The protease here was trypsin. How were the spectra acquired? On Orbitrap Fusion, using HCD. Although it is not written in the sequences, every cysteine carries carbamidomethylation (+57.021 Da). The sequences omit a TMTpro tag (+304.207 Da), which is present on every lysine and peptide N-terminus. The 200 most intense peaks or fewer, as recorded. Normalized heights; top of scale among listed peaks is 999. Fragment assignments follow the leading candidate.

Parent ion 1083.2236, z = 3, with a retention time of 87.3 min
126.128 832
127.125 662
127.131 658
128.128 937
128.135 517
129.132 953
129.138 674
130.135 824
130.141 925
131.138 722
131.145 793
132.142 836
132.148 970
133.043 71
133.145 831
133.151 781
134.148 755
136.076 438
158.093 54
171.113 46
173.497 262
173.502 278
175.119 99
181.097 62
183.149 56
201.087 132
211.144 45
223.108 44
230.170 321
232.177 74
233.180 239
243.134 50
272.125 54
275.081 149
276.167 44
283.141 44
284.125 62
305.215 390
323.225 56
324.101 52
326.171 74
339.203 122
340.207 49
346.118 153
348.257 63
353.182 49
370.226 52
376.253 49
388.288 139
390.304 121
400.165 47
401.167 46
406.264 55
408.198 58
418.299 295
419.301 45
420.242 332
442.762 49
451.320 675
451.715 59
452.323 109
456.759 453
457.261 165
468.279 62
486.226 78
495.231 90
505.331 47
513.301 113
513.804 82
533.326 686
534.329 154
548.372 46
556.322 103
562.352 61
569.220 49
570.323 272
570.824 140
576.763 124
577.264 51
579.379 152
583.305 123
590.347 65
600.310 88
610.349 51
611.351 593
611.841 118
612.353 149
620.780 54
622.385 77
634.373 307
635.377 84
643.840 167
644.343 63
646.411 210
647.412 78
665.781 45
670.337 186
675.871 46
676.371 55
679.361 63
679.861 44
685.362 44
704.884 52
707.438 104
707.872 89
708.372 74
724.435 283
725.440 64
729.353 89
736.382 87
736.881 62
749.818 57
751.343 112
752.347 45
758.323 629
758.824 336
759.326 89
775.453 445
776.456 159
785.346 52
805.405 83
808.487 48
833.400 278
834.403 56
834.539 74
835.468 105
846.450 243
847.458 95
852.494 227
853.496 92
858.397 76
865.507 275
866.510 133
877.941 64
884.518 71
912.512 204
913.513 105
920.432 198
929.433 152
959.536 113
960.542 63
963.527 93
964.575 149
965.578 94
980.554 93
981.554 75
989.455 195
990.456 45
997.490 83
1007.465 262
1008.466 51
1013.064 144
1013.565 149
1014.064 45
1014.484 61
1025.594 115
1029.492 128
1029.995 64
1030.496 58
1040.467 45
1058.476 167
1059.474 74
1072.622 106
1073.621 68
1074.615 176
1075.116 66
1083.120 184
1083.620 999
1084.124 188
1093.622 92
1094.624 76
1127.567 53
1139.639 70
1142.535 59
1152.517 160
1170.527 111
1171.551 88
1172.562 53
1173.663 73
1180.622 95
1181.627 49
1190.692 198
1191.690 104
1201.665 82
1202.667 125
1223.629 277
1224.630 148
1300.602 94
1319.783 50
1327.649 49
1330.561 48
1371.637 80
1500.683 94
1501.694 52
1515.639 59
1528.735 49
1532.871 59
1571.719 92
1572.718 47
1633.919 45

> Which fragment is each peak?
reporter = 132.148; reporter = 129.132; reporter = 128.128; reporter = 130.141; reporter = 132.142; reporter = 126.128; reporter = 133.145; reporter = 130.135; reporter = 131.145; reporter = 133.151; reporter = 134.148; reporter = 131.138; b2 = 533.326; y1 = 451.320; reporter = 129.138; reporter = 127.125; reporter = 127.131; y2 = 611.351; reporter = 128.135; b5 2+ = 456.759; b4 = 775.453; cleaved tag = 305.215; b1 = 420.242; y3 = 724.435; b7 2+ = 570.323; y4 = 852.494; b3 = 646.411; b5 = 912.512; y7 = 1190.692; b8 2+ = 643.840; b5 2+ iso1 = 457.261; b4 iso1 = 776.456; b2 iso1 = 534.329; y2 iso1 = 612.353; b7 2+ iso1 = 570.824; b17 2+ = 1029.492; internal PLQ = 339.203; b6 = 1025.594; b6 2+ = 513.301; y1 iso1 = 452.323; y4-NH3 = 835.468; b5 iso1 = 913.513; y7 iso1 = 1191.690; y5 = 980.554; y5-NH3 = 963.527; y4 iso1 = 853.496; b10 2+ = 707.872; b11 2+ = 736.382; b6 2+ iso1 = 513.804; b3 iso1 = 647.412; y5 iso1 = 981.554; b10 2+ iso1 = 708.372; internal DPL = 326.171; y7-NH3 = 1173.663; a5 = 884.518; imm(C(cam)) = 133.043; b7 = 1139.639; b14 2+ = 877.941; y3 iso1 = 725.440; b17 2+ iso1 = 1029.995; b9 2+ = 679.361; b8 2+ iso1 = 644.343; internal PAD = 284.125; b11 2+ iso1 = 736.881; b17 2+ iso2 = 1030.496; internal PLQ iso1 = 340.207; a2 = 505.331; internal TSDP = 401.167; b9 2+ iso1 = 679.861; internal AGGP = 283.141

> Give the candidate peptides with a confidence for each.
1. DIIEHLNM[Oxidation]AGGPADTSDPLQQICK 99%

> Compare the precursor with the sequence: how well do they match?
The theoretical value, m/z 1083.2243, yields a relative error of -0.6 ppm.